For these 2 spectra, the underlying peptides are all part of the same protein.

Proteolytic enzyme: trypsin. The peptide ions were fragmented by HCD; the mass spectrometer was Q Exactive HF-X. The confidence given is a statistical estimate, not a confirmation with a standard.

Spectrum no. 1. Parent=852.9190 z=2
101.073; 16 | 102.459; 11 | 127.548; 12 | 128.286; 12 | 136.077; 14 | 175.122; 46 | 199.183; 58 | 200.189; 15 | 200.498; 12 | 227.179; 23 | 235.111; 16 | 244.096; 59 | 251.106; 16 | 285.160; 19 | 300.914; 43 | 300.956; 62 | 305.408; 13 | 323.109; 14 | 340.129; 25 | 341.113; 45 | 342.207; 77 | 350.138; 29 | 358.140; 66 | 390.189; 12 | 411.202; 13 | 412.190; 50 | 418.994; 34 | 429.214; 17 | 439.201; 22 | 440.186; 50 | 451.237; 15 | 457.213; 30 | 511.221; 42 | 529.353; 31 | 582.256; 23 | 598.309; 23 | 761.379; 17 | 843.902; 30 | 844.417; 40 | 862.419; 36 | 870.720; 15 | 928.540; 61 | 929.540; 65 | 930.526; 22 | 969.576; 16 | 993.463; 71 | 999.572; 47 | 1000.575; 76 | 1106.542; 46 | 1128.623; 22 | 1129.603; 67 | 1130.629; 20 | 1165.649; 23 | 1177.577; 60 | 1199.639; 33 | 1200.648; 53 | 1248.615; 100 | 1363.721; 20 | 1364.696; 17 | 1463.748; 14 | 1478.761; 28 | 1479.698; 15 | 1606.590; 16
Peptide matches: {"QDNVAALMTYFFER": "very high"}
What each peak is:
| m/z | ion |
|---|---|
| 1248.615 | y10 |
| 993.463 | y7 |
| 358.140 | b3 |
| 1177.577 | y9 |
| 244.096 | b2 |
| 440.186 | b4-NH3 |
| 412.190 | int(TYF) |
| 1106.542 | y8 |
| 175.122 | y1 |
| 341.113 | b3-NH3 |
| 511.221 | b5-NH3 |
| 844.417 | prec-NH3²⁺ |
| 862.419 | y6 |
| 457.213 | b4 |
| 843.902 | prec-H2O²⁺ |
| 340.129 | b3-H2O |
| 582.256 | b6-NH3 |
| 598.309 | y4 |
| 439.201 | b4-H2O |
| 285.160 | int(NVA) |
| 761.379 | y5 |
| 429.214 | a4 |
| 101.073 | a1 |
| 451.237 | y3 |
| 136.077 | immonium Y |
Probably mixed in: LLDYAEAGDNIGALLR (2+, m/z 852.46): b2 227.179, b3 342.207, y5 529.353, y10 999.572, y11 1128.623

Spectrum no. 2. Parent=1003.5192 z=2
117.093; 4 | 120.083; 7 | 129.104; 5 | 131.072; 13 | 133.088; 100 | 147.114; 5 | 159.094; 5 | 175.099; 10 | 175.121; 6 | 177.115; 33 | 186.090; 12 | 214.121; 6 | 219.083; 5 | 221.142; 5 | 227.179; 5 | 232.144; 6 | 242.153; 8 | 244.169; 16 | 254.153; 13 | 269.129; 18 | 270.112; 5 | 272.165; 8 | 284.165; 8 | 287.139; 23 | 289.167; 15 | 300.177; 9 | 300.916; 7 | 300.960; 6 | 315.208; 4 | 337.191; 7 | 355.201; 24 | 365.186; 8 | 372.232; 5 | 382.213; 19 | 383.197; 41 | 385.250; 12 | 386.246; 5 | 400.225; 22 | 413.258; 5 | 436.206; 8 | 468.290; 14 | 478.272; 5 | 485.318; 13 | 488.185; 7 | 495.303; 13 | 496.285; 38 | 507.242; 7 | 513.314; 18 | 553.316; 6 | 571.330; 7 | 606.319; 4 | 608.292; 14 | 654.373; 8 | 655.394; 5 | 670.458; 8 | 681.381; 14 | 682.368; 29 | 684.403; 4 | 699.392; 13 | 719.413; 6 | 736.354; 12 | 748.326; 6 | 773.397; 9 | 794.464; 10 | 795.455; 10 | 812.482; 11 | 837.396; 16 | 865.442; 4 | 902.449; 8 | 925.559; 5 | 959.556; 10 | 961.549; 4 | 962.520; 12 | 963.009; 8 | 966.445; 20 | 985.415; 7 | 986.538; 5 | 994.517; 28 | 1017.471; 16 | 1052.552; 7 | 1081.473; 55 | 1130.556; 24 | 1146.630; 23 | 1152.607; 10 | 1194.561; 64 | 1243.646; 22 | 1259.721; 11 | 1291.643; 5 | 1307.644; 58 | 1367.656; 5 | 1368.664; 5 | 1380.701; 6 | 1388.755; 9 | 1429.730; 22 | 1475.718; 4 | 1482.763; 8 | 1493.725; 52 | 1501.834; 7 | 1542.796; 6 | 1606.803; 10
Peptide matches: {"QGTLLWLLDETQTAM(ox)GGR": "very high"}
What each peak is:
| m/z | ion |
|---|---|
| 1194.561 | y11 |
| 1307.644 | y12 |
| 1081.473 | y10 |
| 1493.725 | y13 |
| 383.197 | b4-NH3 |
| 496.285 | b5-NH3 |
| 682.368 | b6-NH3 |
| 994.517 | prec-H2O²⁺ |
| 1130.556 | y11-CH4SO |
| 287.139 | b3 |
| 1429.730 | y13-CH4SO |
| 1243.646 | y12-CH4SO |
| 400.225 | b4 |
| 966.445 | y9 |
| 382.213 | b4-H2O |
| 269.129 | b3-H2O |
| 513.314 | b5 |
| 1017.471 | y10-CH4SO |
| 837.396 | y8 |
| 289.167 | y3 |
| 608.292 | y6 |
| 681.381 | b6-H2O |
| 495.303 | b5-H2O |
| 699.392 | b6 |
| 485.318 | a5 |
| 254.153 | int(GTL-H2O) |
| 736.354 | y7 |
| 385.250 | int(GTLL) |
| 186.090 | b2 |
| 812.482 | b7 |
| 795.455 | b7-NH3 |
| 794.464 | b7-H2O |
| 1606.803 | y14 |
| 1152.607 | b10-NH3 |
| 300.177 | int(LW) |
| 773.397 | y8-CH4SO |
| 436.206 | y4 |
| 902.449 | y9-CH4SO |
| 1482.763 | b13-NH3 |
| 272.165 | int(GTL) |
| 507.242 | y5 |
| 232.144 | y2 |
| 175.121 | y1 |
| 270.112 | b3-NH3 |
| 413.258 | int(LLW) |
| 159.094 | immonium W |
| 227.179 | int(LL) |
| 925.559 | b8 |
| 372.232 | a4 |
| 1475.718 | y13-H2O |
Probably mixed in: SMESALEIGQELGYIAAPK (2+, m/z 1004.02): y1 147.114, b2 219.083, y2 244.169, y3 315.208, y4 386.246, b7 748.326, y9 961.549, y11 1146.630, y12 1259.721, y13 1388.755

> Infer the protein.
DNA mismatch repair protein MutS (mutS, A0A1D2LYB1, Brochothrix thermosphacta).

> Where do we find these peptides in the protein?
QGTLLWLLDETQTAMGGR (275-292), QDNVAALMTYFFER (312-325).

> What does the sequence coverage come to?
Of 882 residues, they cover 32 (4%).